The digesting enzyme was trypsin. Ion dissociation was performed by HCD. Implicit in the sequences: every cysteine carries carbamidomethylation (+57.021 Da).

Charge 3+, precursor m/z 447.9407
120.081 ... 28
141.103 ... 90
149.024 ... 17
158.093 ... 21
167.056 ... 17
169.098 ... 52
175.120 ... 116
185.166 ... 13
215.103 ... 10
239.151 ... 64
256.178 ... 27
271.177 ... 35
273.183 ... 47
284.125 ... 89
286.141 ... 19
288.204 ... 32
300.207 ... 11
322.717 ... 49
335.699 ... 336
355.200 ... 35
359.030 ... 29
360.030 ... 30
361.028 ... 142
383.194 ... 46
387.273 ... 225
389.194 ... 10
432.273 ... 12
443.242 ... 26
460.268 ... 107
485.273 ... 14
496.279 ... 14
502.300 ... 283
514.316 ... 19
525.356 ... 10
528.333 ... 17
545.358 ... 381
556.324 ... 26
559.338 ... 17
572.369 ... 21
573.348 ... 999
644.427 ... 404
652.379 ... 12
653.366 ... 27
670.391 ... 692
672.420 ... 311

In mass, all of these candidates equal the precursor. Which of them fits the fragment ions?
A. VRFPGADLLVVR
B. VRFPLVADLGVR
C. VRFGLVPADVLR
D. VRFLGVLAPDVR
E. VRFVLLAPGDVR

C: VRFGLVPADVLR.

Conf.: high, 99%
Annotation:
immonium F 120.081
int. PA-CO 141.103
y1-NH3 158.093
int. PA 169.098
y1 175.120
int. DV 215.103
b2-NH3 239.151
b2 256.178
y2-NH3 271.177
int. PAD 284.125
int. ADV 286.141
y2 288.204
y6(2+) 335.699
int. VPAD 383.194
y3 387.273
a4 432.273
b4-NH3 443.242
b4 460.268
y4-NH3 485.273
int. PADVL 496.279
y4 502.300
a5 545.358
b5-NH3 556.324
b5 573.348
a6 644.427
y6-H2O 652.379
y6-NH3 653.366
y6 670.391
b6 672.420